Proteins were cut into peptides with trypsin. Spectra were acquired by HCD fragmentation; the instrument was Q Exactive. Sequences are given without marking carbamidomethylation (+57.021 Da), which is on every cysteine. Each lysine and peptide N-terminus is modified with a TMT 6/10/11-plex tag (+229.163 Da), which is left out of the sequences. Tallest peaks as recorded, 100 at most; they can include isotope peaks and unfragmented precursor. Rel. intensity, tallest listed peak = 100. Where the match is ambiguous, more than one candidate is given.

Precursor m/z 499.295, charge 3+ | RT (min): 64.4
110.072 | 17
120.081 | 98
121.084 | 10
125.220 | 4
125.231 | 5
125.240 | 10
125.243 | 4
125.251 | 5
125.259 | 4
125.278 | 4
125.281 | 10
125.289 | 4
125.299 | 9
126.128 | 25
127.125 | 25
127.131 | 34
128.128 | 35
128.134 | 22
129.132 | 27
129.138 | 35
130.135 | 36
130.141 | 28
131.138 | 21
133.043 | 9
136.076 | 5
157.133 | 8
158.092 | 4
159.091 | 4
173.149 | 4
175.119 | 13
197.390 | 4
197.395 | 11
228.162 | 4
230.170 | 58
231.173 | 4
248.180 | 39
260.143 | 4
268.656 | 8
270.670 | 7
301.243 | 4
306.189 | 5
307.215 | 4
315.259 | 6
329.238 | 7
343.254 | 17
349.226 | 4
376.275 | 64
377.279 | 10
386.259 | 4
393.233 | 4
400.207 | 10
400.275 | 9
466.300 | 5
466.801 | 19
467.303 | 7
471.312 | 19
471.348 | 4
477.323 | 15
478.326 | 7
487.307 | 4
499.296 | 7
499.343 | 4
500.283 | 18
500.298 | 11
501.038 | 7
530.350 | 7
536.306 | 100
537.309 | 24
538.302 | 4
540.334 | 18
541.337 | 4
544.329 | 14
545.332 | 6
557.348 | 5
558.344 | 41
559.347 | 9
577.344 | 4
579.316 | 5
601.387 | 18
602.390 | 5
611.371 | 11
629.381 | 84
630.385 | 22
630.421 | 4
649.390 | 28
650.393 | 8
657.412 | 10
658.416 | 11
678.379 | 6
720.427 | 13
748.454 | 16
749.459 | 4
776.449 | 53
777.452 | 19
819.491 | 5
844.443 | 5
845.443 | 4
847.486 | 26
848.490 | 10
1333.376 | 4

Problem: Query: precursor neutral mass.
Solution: In daltons, 1494.863, from (m/z − 1.00728) × 3.

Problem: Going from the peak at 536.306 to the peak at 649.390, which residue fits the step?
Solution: The peaks are 113.084 apart, matching leucine or isoleucine (L/I) with residue mass 113.084.

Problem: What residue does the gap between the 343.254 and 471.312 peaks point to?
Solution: The spacing of 128.058 matches glutamine (Q), whose residue mass is 128.059.

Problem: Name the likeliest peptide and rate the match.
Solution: LQSAFALCK 99%

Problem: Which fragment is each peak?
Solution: [(120.081, "immonium F"), (121.084, "immonium F isotope"), (126.128, "tag reporter"), (127.125, "tag reporter"), (127.131, "tag reporter"), (128.128, "tag reporter"), (128.134, "tag reporter"), (129.132, "tag reporter"), (129.138, "tag reporter"), (130.135, "tag reporter"), (130.141, "tag reporter"), (131.138, "tag reporter"), (133.043, "immonium C(cam)"), (230.170, "intact tag"), (231.173, "intact tag isotope"), (260.143, "y2-NH3 2+"), (268.656, "y2 2+"), (315.259, "a1"), (343.254, "b1"), (376.275, "y1"), (377.279, "y1 isotope"), (471.312, "b2"), (499.296, "precursor 3+"), (530.350, "a3"), (536.306, "y2"), (537.309, "y2 isotope"), (540.334, "b3-H2O"), (541.337, "b3-H2O isotope"), (558.344, "b3"), (559.347, "b3 isotope"), (601.387, "a4"), (602.390, "a4 isotope"), (611.371, "b4-H2O"), (629.381, "b4"), (630.385, "b4 isotope"), (649.390, "y3"), (650.393, "y3 isotope"), (720.427, "y4"), (748.454, "a5"), (749.459, "a5 isotope"), (776.449, "b5"), (777.452, "b5 isotope"), (819.491, "a6"), (847.486, "b6"), (848.490, "b6 isotope")]

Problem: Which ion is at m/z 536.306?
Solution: The ion observed at m/z 536.306 is y2. It represents the last 2 residues (CK), charge 1+.